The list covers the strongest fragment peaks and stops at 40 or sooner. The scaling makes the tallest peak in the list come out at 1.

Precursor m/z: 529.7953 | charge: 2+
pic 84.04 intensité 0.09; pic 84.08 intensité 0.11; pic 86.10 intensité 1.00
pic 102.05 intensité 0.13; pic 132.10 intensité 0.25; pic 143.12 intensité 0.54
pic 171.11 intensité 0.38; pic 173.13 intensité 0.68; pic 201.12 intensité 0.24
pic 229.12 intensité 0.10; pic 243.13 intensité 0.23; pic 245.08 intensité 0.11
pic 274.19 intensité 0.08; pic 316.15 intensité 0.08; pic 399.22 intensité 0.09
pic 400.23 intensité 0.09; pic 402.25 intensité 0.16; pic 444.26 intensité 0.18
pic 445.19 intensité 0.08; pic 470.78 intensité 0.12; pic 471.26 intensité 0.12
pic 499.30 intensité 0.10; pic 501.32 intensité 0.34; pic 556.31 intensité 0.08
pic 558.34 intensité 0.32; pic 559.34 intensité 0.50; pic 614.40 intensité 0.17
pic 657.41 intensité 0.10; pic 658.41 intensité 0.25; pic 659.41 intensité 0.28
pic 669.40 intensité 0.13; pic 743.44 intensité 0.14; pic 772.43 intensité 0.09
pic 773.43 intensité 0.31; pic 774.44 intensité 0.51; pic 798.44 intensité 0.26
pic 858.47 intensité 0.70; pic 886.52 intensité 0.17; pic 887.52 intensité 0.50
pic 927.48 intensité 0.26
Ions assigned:
y2: 274.19
y3: 402.25
y4: 501.32
y5: 614.40
y6: 743.44
y7: 858.47
b2: 201.12
b3: 316.15
b4: 445.19
b8(2+): 471.26
a2: 173.13
imm E-H2O: 84.04
imm L/I: 86.10
imm E: 102.05
Candidates:
1) SIDEIVQRV (99%)
Modifications: none | Precursor mass error: -0.7 ppm | Bond coverage: 7 of 8 | Protein match: E3 ubiquitin-protein ligase TTC3 (TTC3, P53804) | Residues: 1882-1890 | Precursor neutral mass: 1057.576 Da | Order taken from the database: S1-I2

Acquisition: The analysed material came from Homo sapiens. Sample conditions: run type: fraction series; strain: SK-N-MC expressing HLA-A*02:01; material: cells; health: Ewing sarcoma; treatment: interferon gamma; dose: 100 IU/mL; time: 24 h; extract: HLA class I peptides (bb7.2 immunoprecipitation); fraction: 10. The peptides were not produced by a protease digestion step. The instrument was Orbitrap Fusion, and the fragmentation method was HCD.